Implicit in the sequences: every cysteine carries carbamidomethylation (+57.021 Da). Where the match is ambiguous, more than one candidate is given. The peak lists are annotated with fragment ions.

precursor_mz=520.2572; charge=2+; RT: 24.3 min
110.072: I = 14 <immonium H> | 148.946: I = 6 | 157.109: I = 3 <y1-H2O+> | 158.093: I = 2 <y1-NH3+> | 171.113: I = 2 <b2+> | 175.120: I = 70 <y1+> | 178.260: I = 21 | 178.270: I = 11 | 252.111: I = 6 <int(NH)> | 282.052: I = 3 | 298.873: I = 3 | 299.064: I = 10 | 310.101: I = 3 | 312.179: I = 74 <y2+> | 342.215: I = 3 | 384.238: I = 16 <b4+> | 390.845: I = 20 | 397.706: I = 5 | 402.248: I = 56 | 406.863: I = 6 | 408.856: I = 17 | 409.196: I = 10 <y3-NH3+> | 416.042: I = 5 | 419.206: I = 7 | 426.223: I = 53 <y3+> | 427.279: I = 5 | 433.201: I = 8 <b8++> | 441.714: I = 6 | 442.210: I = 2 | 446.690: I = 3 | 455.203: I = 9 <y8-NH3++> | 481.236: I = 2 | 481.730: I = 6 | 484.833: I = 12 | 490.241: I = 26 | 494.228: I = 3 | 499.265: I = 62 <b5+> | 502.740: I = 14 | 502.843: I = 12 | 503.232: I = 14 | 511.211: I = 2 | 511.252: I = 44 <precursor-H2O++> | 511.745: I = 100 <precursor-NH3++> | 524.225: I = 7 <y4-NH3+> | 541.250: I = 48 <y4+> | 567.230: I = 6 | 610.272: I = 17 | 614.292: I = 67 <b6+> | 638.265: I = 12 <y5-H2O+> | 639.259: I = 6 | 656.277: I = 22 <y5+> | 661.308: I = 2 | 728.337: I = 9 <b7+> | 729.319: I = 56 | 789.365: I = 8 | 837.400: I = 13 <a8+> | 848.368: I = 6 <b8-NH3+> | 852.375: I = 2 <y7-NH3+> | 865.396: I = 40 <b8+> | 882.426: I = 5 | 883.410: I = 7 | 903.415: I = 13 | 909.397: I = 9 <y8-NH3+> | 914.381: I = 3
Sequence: LGGRN[Deamidated]DNHR [very strong]
Molecular formula: C40H66N18O15
Theoretical neutral mass: 1038.4955 Da
Precursor mass error: +4.2 ppm
Share of listed intensity explained: 64%
Neutral mass: 1038.500 Da
Order not fixed by the main ion series: L1-G2, G3-R4

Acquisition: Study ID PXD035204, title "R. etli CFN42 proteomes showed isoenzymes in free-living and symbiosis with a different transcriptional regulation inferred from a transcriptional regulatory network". organism=Rhizobium etli CFN 42. Experimental condition: strain: CFN42; material: bacteroids from root nodules; setting: symbiosis with Phaseolus vulgaris; time: 18 days post-inoculation. Protein digestion was performed with trypsin. The measurements used LTQ as the mass spectrometer and HCD for fragmentation.